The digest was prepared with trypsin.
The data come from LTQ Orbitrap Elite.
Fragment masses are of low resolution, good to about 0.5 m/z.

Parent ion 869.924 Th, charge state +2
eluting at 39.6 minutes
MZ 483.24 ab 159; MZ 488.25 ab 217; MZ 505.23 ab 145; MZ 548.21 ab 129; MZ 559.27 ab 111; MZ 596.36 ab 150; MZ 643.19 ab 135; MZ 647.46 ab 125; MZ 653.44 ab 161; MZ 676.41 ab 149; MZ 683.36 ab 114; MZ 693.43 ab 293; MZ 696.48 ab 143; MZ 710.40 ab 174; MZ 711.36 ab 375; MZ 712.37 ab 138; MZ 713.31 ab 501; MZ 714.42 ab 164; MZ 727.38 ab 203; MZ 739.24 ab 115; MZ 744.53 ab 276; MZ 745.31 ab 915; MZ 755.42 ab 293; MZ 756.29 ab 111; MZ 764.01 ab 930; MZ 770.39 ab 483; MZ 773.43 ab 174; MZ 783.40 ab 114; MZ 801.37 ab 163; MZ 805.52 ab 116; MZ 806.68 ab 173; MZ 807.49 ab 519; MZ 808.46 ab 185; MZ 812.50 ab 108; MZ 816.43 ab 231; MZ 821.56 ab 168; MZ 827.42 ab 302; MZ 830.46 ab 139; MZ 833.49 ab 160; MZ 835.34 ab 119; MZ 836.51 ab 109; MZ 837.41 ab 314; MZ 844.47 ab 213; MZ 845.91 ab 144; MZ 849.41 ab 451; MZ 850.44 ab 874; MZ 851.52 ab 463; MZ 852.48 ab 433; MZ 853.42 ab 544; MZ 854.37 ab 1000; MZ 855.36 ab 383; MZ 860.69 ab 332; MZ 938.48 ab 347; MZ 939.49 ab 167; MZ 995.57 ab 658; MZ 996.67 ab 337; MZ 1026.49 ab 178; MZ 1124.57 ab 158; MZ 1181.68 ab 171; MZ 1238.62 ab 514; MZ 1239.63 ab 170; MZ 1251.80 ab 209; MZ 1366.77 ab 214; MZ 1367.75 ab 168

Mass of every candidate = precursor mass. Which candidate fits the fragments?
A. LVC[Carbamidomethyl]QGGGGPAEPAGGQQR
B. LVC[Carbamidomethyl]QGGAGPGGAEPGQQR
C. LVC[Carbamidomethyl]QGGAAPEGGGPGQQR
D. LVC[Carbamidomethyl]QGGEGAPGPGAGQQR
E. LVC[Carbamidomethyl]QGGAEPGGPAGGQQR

Selected: D, LVC[Carbamidomethyl]QGGEGAPGPGAGQQR. The b and y ion matches total 10 for A, 10 for B, 10 for C, 16 for D and 12 for E.

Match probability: 99%
Peak identities: y4 488.25, y5 559.27, y7 713.31, y8 770.39, y10 938.48, y11 995.57, y12 1124.57, y13 1181.68, y14 1238.62, y15 1366.77, y16(2+) 764.01, b8 801.37, b11 1026.49, b4-H2O 483.24, b7-NH3 727.38, b8-H2O 783.40, b9-H2O 854.37, a8 773.43, parent-H2O(2+) 860.69, y7 iso1 714.42, b9-H2O iso1 855.36, y10 iso1 939.49, y11 iso1 996.67, y14 iso1 1239.63, y15 iso1 1367.75